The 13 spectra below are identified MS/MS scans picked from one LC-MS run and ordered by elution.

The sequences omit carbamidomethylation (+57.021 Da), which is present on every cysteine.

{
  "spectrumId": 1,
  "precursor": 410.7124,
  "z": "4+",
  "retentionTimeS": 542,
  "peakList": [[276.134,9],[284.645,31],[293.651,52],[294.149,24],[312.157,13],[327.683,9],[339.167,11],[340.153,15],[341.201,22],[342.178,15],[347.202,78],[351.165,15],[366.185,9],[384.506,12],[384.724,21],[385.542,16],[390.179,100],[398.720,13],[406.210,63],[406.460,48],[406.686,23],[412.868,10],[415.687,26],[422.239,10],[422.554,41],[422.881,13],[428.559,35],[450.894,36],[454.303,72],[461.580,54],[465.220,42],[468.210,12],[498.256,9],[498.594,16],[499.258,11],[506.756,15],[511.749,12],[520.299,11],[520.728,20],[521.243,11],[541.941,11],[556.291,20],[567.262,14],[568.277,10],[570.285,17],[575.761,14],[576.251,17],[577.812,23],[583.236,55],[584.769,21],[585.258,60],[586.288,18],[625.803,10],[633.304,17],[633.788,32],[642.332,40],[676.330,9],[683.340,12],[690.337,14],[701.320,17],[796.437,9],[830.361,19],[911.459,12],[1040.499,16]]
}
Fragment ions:
339.17: b3-H2O
340.15: b3-NH3
347.20: y9^3
385.54: y10^3
406.21: parent-H2O^4
406.46: parent-NH3^4
428.56: y11^3
454.30: y4
461.58: y12^3
468.21: b4-H2O
520.30: y9^2
577.81: y10^2
583.24: b5-H2O
584.77: b10-H2O^2
585.26: b10-NH3^2
633.79: b11-NH3^2
642.33: y11^2
Peptide candidates: {"QEVEDERKGDPIPK": "90%"}

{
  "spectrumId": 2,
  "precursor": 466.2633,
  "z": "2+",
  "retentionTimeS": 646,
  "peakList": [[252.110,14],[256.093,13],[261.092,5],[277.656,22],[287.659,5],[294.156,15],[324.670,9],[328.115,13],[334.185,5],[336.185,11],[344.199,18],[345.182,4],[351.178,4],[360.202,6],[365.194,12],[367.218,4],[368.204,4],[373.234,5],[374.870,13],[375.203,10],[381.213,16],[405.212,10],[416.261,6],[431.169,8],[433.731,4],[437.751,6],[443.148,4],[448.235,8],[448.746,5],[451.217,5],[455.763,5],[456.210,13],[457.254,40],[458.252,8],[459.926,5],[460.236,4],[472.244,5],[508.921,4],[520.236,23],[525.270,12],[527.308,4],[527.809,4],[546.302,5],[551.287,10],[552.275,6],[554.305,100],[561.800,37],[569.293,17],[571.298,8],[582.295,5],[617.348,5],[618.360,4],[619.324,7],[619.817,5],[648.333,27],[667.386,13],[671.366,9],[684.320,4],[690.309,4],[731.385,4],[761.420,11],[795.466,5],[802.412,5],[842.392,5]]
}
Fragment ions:
252.11: y4-NH3^2
324.67: y5^2
381.21: y6^2
405.21: y3
437.75: y7^2
457.25: parent-H2O^2
520.24: y4
527.31: b5
648.33: y5
761.42: y6
Peptide candidates: {"GLLKDTER": "98%"}
Probable co-eluting peptide: ASDPDDKLPPQGR (3+), giving y3 360.20, y5 554.31, y6 667.39, b8 842.39

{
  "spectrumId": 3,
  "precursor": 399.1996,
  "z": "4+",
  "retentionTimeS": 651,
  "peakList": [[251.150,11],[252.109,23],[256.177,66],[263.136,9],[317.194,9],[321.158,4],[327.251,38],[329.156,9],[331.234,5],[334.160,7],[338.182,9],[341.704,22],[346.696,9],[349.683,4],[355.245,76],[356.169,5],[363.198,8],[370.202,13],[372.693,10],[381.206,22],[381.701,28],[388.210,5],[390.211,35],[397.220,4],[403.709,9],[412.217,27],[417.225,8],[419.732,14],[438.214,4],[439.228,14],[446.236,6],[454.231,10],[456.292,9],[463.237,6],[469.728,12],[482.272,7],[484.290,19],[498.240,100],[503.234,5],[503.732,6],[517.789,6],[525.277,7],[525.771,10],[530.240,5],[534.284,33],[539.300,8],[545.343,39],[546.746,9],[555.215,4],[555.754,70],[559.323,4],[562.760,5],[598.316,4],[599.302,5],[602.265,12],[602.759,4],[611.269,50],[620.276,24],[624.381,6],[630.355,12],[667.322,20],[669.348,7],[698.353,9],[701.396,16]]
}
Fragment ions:
256.18: b2
321.16: y2-NH3
327.25: a3
329.16: GDR internal
338.18: y2
355.25: b3
412.22: y6^2
439.23: y3
456.29: a4
469.73: y7^2
484.29: b4
498.24: y8^2
546.75: y9-H2O^2
555.75: y9^2
611.27: y10-H2O^2
620.28: y10^2
667.32: y5
Peptide candidates: {"RVVEDGDRPMTYR": "99%"}

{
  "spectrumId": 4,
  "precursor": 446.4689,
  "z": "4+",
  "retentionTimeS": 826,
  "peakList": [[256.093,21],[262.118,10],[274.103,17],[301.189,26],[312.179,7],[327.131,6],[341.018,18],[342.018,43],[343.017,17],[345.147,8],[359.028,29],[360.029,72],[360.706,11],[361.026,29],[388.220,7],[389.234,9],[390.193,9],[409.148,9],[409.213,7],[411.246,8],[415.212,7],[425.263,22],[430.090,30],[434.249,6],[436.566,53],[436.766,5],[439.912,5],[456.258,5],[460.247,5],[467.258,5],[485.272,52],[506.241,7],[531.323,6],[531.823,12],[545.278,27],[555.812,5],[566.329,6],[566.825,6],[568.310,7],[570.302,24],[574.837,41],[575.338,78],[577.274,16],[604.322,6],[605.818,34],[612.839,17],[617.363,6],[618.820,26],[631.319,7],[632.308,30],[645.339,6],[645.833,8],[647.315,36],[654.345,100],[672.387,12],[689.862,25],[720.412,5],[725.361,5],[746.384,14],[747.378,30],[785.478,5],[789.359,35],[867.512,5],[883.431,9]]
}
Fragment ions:
256.09: GTD-H2O internal
274.10: GTD internal
425.26: y3
436.57: y11^3
460.25: y12^3
570.30: y9^2
605.82: y10^2
645.34: y11-H2O^2
645.83: y11-NH3^2
654.35: y11^2
689.86: y12^2
747.38: y13^2
Peptide candidates: {"MGTDAPASNRIEDHIR": "90%"}
Probable co-eluting peptide: NFM(ox)PSPGK (2+), giving b2 262.12, y3 301.19, y4 388.22, y5 485.27, y6 632.31

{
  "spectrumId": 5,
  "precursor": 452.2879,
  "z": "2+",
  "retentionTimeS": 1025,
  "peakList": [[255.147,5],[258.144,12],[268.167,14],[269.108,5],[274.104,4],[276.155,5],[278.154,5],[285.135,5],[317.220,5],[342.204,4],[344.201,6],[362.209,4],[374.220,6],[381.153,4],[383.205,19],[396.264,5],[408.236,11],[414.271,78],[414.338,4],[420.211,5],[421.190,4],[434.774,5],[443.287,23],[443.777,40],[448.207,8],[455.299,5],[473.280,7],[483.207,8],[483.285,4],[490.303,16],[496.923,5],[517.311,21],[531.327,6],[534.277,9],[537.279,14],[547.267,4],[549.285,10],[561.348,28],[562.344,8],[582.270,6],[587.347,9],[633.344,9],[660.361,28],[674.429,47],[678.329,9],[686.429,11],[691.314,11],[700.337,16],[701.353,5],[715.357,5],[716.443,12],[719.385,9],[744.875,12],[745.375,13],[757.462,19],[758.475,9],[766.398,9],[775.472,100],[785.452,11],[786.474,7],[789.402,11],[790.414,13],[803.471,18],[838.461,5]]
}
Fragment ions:
268.17: PVA internal
317.22: y3
362.21: TLF internal
396.26: y4-H2O
414.27: y4
443.29: parent-H2O^2
443.78: parent-NH3^2
473.28: b4-NH3
490.30: b4
561.35: y5
587.35: b5
674.43: y6
686.43: b6
757.46: b7
775.47: y7
Peptide candidates: {"KTLFPVAK": "99%"}
Probable co-eluting peptide: LEVLGDEK (2+), giving y2 276.16, b3 342.20, y4 448.21, y6 660.36, y7 789.40

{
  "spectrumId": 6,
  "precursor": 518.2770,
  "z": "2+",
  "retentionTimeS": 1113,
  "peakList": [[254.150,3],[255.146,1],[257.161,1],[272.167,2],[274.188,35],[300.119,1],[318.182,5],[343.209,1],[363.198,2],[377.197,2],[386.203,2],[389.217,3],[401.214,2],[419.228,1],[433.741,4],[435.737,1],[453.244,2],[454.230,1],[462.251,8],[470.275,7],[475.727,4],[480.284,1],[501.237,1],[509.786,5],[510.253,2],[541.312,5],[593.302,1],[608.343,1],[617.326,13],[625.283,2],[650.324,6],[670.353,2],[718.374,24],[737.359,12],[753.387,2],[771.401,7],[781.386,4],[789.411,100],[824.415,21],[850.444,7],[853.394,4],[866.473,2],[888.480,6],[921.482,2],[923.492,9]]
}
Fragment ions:
257.16: y2-NH3
274.19: y2
318.18: b3
386.20: y7-H2O^2
389.22: y3
419.23: b4
435.74: y8-H2O^2
617.33: y5
718.37: y6
771.40: y7-H2O
789.41: y7
888.48: y8
Peptide candidates: {"FVATVEDVR": "99%"}
Probable co-eluting peptide: SPDLDSFEK (2+), giving b3 300.12, y4 510.25, y5 625.28, y7 853.39

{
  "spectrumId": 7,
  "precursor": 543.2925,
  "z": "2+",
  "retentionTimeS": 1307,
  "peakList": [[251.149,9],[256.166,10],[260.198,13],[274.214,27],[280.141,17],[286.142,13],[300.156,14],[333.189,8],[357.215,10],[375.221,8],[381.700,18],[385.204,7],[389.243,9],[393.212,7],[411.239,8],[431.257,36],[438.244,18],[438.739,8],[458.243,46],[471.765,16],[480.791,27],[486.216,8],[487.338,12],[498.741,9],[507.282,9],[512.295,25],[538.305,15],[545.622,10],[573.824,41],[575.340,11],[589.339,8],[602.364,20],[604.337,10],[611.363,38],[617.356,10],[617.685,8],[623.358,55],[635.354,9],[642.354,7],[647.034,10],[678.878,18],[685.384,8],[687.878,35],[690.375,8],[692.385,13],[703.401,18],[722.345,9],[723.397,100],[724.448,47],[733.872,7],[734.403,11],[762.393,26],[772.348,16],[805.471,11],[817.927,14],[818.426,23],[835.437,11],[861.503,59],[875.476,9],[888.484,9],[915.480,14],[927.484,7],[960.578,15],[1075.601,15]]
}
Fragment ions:
381.70: y6^2
438.24: y7^2
487.34: y4
602.36: y5
762.39: y6
875.48: y7
Peptide candidates: {"(pyro)-QVLCDALRK": "90%"}
Probable co-eluting peptide: ALAEVADVHLVTHVR (3+), giving b3 256.17, y4 512.30, y5 611.36, y6 724.45, y7 861.50, y8 960.58, y9 1075.60

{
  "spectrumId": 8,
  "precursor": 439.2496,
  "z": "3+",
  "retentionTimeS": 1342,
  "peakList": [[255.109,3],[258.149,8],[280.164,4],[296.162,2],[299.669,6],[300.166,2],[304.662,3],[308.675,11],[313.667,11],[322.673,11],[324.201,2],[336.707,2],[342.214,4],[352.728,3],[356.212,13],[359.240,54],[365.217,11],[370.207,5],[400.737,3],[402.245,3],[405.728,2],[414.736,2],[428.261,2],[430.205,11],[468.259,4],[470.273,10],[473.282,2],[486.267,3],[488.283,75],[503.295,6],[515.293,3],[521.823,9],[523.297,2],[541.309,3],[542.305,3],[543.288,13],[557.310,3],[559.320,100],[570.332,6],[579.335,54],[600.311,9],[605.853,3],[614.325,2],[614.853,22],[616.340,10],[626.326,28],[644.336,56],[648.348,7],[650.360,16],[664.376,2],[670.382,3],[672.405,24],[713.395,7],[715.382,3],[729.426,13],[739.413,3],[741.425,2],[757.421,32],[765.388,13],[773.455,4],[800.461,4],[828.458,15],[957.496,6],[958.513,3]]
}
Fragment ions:
280.16: y5^2
313.67: b6-H2O^2
322.67: b6^2
336.71: y6^2
342.21: y3-NH3
359.24: y3
370.21: b7-H2O^2
405.73: b8-H2O^2
414.74: b8^2
430.21: b4
470.27: y4-H2O
486.27: DRLT internal
488.28: y4
515.29: a5
521.82: y9^2
541.31: y5-H2O
543.29: b5
559.32: y5
570.33: y10-H2O^2
579.34: y10^2
605.85: y11-H2O^2
614.85: y11^2
616.34: a6
626.33: b6-H2O
644.34: b6
672.41: y6
729.43: a7
739.41: b7-H2O
757.42: b7
773.46: y7
800.46: a8
828.46: b8
957.50: b9
Peptide candidates: {"SADRLTLAELAR": "99%"}

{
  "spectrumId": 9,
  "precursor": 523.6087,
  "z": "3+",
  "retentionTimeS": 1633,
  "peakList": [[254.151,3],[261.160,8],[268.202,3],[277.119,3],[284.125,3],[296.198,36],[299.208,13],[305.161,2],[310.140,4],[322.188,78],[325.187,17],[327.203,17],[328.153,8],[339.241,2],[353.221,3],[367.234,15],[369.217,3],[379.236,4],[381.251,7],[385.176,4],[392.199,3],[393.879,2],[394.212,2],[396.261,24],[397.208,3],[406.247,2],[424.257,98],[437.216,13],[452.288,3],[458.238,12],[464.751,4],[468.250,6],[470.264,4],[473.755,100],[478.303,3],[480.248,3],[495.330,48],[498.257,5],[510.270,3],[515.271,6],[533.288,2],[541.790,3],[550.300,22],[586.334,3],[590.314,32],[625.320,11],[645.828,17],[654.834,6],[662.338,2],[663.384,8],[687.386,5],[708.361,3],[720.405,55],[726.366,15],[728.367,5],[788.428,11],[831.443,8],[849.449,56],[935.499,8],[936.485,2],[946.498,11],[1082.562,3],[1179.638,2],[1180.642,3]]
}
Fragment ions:
261.16: b2
393.88: y10^3
394.21: y10^3 13C
458.24: y4
468.25: y8^2
541.79: y9^2
586.33: y5
590.31: y10^2
645.83: y11-H2O^2
654.83: y11^2
687.39: y6
728.37: y12^2
788.43: y7
935.50: y8
1082.56: y9
1179.64: y10
1180.64: y10 13C
Peptide candidates: {"IFEPFFTTKPEGR": "90%"}
Probable co-eluting peptide: TPEGLLDFR (2+), giving y2 322.19, b3 328.15, b4 385.18, y3 437.22, b5 498.26, y4 550.30, y5 663.38, y6 720.41, b7 726.37, y7 849.45, y8 946.50

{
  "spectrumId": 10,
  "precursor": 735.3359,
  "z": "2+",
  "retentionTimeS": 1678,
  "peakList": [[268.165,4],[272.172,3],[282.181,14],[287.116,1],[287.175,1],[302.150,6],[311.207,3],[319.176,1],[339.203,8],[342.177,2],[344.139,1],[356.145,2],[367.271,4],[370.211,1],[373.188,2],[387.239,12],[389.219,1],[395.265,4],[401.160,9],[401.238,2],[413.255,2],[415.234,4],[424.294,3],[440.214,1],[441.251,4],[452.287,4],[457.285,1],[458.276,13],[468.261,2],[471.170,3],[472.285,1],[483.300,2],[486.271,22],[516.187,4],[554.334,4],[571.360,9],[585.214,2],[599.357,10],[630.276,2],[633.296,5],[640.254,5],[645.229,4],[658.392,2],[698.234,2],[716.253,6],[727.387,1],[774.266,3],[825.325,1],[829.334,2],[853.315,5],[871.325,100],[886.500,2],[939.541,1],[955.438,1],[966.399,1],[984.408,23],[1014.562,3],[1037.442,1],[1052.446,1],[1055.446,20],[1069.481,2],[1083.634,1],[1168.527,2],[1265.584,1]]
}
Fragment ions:
268.17: GPI internal
282.18: PIA internal
287.12: y2
302.15: b3
339.20: GPIA internal
344.14: y3
356.15: PEE internal
387.24: a4
395.27: PIAI internal
401.16: y4
415.23: b4
458.28: a5
468.26: b5-H2O
471.17: PEED internal
486.27: b5
516.19: y5
571.36: a6
585.21: PEEDGG internal
599.36: b6
633.30: y12^2
645.23: y6
774.27: y7
853.32: y8-H2O
871.33: y8
966.40: y9-H2O
984.41: y9
1037.44: y10-H2O
1055.45: y10
1168.53: y11
1265.58: y12
Peptide candidates: {"FGPIAIPEEDGGMH": "90%"}

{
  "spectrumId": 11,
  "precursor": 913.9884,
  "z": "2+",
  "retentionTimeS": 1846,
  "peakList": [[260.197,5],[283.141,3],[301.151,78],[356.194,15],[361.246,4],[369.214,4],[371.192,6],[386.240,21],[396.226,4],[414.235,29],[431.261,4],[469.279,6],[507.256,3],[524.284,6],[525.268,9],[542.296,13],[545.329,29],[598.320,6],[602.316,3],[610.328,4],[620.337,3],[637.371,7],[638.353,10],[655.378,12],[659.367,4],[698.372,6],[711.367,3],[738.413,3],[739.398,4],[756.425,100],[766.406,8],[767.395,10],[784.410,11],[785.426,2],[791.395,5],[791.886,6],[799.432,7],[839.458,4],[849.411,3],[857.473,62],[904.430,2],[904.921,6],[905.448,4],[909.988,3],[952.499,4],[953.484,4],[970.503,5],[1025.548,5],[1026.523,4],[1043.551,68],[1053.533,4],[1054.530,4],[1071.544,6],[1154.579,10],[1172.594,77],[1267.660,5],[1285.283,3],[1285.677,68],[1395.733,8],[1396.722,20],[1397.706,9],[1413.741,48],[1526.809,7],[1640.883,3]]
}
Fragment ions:
260.20: y2
283.14: b3-H2O
301.15: b3
356.19: NIQ internal
361.25: y3
371.19: QLE internal
386.24: a4
396.23: b4-H2O
414.24: b4
469.28: NIQL internal
524.28: b5-H2O
525.27: b5-NH3
542.30: b5
545.33: y5
637.37: b6-H2O
638.35: b6-NH3
655.38: b6
659.37: y6
698.37: y12-H2O^2
738.41: y7-H2O
739.40: y7-NH3
756.43: y7
766.41: b7-H2O
767.40: b7-NH3
839.46: y8-H2O
857.47: y8
970.50: b8
1025.55: y9-H2O
1026.52: y9-NH3
1043.55: y9
1053.53: b9-H2O
1054.53: b9-NH3
1071.54: b9
1154.58: y10-H2O
1172.59: y10
1267.66: y11-H2O
1285.68: y11
1395.73: y12-H2O
1396.72: y12-NH3
1413.74: y12
1526.81: y13
Peptide candidates: {"SVNIQLEWTPNPSTLK": "99%"}

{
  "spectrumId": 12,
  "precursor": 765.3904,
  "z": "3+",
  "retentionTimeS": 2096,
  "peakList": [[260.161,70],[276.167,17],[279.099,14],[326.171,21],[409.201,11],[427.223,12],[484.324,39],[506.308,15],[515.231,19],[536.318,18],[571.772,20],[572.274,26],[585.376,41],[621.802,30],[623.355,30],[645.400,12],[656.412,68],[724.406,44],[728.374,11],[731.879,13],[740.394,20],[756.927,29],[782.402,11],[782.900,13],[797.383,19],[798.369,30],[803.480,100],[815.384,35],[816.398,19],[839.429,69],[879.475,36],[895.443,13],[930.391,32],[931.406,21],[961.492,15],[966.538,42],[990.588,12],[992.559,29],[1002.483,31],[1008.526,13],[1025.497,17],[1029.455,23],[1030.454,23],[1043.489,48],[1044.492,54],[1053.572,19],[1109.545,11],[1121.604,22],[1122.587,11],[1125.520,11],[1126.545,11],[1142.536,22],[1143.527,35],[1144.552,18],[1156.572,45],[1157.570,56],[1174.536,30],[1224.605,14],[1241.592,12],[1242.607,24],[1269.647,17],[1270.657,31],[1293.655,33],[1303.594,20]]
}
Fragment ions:
326.17: PLD internal
484.32: y4
585.38: y5
656.41: y6
731.88: y13-NH3^2
740.39: y13^2
797.38: b8-H2O
798.37: b8-NH3
803.48: y7
815.38: b8
961.49: y17^2
966.54: y8
1053.57: y9
1241.59: b12
1269.65: y11
Peptide candidates: {"VDASNNTLPLDTSYFATPVLR": "90%"}
Probable co-eluting peptide: AILAHPEFIEGDYDTSFLTR (3+), giving y2 276.17, b5 506.31, y4 536.32, y5 623.36, y7 839.43, b8 879.48, b9 992.56, y8 1002.48, b10 1121.60, y10 1174.54

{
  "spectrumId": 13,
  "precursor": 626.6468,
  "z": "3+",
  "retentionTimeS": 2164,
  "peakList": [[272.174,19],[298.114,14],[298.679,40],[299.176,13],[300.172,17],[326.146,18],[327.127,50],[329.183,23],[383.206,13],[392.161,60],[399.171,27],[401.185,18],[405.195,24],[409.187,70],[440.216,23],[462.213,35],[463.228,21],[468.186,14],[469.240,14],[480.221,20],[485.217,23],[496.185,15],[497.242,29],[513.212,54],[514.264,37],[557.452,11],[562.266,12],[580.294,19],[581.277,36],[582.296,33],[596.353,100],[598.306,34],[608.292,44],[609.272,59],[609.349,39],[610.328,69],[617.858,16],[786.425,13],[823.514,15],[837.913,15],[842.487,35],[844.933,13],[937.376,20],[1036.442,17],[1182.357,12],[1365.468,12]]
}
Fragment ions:
272.17: y2
298.68: y5^2
383.21: b3-CH4SO
596.35: y5
610.33: y10^2
842.49: y7
937.38: b7
1036.44: b8
Peptide candidates: {"M(ox)WLPDDYVFVPQVPR": "85%", "anything else": "15%"}

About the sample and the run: The sample comes from Myxococcus xanthus DK 1622. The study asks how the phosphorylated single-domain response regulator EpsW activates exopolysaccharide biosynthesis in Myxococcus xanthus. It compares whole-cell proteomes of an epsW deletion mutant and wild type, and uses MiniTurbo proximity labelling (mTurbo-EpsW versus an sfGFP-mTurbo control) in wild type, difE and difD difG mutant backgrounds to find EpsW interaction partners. Experimental condition: strain: DK1622 background; material: cells. For digestion, trypsin was used. Data were collected with HCD fragmentation on Orbitrap Exploris 480.